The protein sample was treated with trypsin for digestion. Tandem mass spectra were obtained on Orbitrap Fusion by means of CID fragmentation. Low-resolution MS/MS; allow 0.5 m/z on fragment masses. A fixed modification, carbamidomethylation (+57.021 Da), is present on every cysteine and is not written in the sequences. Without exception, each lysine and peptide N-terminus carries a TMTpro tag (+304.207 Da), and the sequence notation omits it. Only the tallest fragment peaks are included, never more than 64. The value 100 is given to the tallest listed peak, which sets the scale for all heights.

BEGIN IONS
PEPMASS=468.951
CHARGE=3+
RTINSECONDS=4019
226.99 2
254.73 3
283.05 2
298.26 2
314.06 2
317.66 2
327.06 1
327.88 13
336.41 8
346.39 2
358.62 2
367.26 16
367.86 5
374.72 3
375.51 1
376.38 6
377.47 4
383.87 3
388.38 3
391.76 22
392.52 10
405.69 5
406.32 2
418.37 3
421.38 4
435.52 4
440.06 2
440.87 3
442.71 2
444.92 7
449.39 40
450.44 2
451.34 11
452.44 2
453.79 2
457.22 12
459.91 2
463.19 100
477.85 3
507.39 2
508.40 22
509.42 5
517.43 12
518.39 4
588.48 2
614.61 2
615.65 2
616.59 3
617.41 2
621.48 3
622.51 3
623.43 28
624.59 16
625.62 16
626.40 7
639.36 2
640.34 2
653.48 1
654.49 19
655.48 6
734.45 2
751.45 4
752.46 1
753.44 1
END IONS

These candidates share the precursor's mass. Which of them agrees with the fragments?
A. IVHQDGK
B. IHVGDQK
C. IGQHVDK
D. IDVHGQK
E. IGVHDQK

Chosen: A (IVHQDGK). Matched b and y ions per candidate: 14 for A, 7 for B, 3 for C, 3 for D and 3 for E.

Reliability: almost certain
Annotation: y1 (451.34), y2 (508.40), y3 (623.43), y4 (751.45), y4^2 (376.38), y5^2 (444.92), b1 (418.37), b2 (517.43), b3 (654.49), b3^2 (327.88), b4^2 (391.76), b5^2 (449.39), b6^2 (477.85), y4-18^2 (367.26), prec-18^3 (463.19), y1 isotope (452.44), y2 isotope (509.42), b2 isotope (518.39), b3 isotope (655.48), y4 isotope (752.46)